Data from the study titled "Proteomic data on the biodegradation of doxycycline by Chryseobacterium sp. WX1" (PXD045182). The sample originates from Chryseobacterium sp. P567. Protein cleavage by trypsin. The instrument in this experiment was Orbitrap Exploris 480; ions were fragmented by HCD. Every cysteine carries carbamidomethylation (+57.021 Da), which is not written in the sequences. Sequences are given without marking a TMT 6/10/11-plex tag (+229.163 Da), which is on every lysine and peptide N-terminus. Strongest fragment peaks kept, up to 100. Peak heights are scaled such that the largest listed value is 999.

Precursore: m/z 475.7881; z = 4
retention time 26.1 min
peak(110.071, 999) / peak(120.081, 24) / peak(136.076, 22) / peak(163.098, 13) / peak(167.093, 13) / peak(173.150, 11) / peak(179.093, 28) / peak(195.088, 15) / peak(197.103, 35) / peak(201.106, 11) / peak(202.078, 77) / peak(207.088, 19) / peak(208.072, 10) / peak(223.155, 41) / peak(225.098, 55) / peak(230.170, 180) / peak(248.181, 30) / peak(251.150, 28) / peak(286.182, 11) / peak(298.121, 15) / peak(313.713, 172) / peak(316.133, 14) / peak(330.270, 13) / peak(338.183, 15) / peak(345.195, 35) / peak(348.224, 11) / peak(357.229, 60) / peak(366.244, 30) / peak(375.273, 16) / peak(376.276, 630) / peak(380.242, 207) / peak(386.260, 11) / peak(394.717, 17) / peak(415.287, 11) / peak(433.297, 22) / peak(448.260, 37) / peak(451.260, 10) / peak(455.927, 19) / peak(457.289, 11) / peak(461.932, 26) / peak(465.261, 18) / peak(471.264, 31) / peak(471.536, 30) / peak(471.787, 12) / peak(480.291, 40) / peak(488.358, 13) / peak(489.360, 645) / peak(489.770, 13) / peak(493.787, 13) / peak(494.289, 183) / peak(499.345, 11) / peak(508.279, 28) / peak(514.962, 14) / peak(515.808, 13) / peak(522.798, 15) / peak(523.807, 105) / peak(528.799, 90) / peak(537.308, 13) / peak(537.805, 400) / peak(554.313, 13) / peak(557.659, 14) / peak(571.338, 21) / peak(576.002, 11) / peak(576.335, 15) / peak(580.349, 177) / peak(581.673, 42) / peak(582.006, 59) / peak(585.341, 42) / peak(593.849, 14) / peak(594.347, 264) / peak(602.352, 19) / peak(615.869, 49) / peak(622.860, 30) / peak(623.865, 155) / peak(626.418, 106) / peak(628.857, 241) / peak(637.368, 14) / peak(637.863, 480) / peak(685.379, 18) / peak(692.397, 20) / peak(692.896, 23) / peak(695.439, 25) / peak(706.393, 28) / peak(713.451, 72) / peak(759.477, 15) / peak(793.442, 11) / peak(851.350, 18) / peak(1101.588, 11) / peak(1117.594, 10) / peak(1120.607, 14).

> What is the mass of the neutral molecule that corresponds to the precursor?
1899.123 Da = 4 × (m/z − 1.00728).

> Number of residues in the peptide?
A total of 11 residues.

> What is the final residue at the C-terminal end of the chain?
Lysine (K)

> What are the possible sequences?
DGKPMSLSHLK, 99%

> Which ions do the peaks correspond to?
y1 (376.276) | y2 (489.360) | y3 (626.418) | y3++ (313.713) | y4 (713.451) | y4++ (357.229) | y6++ (457.289) | y8++ (571.338) | b1 (345.195) | b3 (759.477) | b3++ (380.242) | b5++ (494.289) | b6++ (537.805) | b7++ (594.347) | b8++ (637.863) | b9++ (706.393) | b9+++ (471.264) | y4-H2O (695.439) | y4-H2O++ (348.224) | b6-H2O++ (528.799) | b7-H2O++ (585.341) | b8-H2O++ (628.857) | precursor-NH3++++ (471.536) | internal-SH-CO (197.103) | internal-SH-H2O (207.088) | internal-HL-CO (223.155) | internal-SH (225.098) | internal-HL (251.150) | internal-PMS-H2O (298.121) | internal-PMS (316.133) | internal-LSH (338.183) | internal-GK (415.287) | immonium H (110.071) | tag ion (230.170) | precursor-NH3++++ isotope (471.787)

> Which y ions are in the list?
y1, y2, y3, y4, y6 and y8.